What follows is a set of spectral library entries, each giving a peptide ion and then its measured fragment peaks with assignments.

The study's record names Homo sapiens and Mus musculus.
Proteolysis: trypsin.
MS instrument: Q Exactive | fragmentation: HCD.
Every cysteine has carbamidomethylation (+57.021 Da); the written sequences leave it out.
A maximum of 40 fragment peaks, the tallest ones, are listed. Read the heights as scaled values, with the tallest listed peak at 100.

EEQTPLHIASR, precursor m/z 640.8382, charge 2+
95.061 14; 101.071 40 <imm Q>; 102.055 31 <a1>; 110.072 37 <imm H>; 120.081 23; 125.071 7; 129.103 100; 130.086 21; 136.076 25; 147.113 28;
175.119 42 <y1>; 185.092 12; 197.129 10; 201.123 14; 209.140 12; 212.103 26; 213.087 12; 231.097 10 <a2>; 241.082 21 <b2-H2O>; 333.188 17 <y3>;
341.145 16; 369.143 24 <b3-H2O>; 387.151 14 <b3>; 397.239 23 <y7²⁺>; 446.272 15 <y4>; 470.187 11 <b4-H2O>; 503.277 12 <y9-NH3²⁺>; 583.328 13 <y5>; 613.287 12; 622.322 14;
623.309 22; 631.829 46 <p-H2O²⁺>; 642.441 49; 793.468 97 <y7>; 827.436 23; 894.522 24 <y8>; 895.506 14; 941.521 13; 942.521 17; 1041.593 11
Confidence in the match: 0.90

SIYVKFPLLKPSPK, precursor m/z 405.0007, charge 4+
120.081 57 <imm F>; 128.107 7; 129.102 72 <y1-H2O>; 130.086 9 <y1-NH3>; 136.076 77 <imm Y>; 147.113 13 <y1>; 157.134 17; 172.141 7; 173.129 100 <a2>; 175.119 21;
183.149 8 <internal PL-CO>; 185.129 20; 201.124 60 <b2>; 211.144 9 <internal PL>; 235.144 29; 244.165 19 <y2>; 249.160 8; 257.653 12; 288.203 18; 386.239 11;
387.188 8; 387.235 14; 388.217 10; 388.265 21; 410.240 9 <y4-H2O>; 419.245 18; 428.250 20 <y4>; 440.287 22 <y8²⁺>; 472.959 10 <y12³⁺>; 513.822 9 <y9²⁺>;
514.300 35; 531.329 12 <b9²⁺>; 538.301 11 <internal YVKF>; 556.348 8 <y5>; 577.869 8 <y10²⁺>; 582.307 45; 627.385 14; 669.427 13 <y6>; 696.407 9; 879.566 15 <y8>
Confidence in the match: 0.99